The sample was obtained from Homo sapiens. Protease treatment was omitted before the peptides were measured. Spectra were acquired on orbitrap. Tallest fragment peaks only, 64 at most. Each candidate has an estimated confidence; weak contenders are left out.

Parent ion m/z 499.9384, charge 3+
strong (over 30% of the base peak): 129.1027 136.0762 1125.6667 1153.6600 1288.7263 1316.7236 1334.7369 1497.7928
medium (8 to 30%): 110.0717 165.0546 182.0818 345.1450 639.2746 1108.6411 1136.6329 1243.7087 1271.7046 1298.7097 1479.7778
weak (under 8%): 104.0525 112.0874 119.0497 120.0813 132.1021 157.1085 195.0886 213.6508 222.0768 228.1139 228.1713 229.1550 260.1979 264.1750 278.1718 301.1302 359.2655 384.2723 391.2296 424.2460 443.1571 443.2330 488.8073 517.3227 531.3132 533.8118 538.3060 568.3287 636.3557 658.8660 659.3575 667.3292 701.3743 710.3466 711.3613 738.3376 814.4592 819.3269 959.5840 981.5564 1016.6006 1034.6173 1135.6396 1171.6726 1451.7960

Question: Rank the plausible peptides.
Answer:
1. RIREYLKGHYY: 0.99

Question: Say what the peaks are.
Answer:
* 182.08 = y1
* 345.15 = y2
* 213.65 = b3^2
* 278.17 = b4^2
* 959.58 = b7
* 1016.60 = b8
* 1153.66 = b9
* 1316.72 = b10
* 658.87 = b10^2
* 538.31 = b4-17
* 701.37 = b5-17
* 814.46 = b6-17
* 1135.64 = b9-18
* 1136.63 = b9-17
* 568.33 = b9-18^2
* 1298.71 = b10-18
* 1125.67 = a9
* 1288.73 = a10
* 1497.79 = parent
* 110.07 = imm H
* 112.09 = imm R-17
* 136.08 = imm Y

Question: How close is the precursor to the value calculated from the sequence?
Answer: Taking 499.9369 as the calculated m/z, the error equals +3.0 ppm.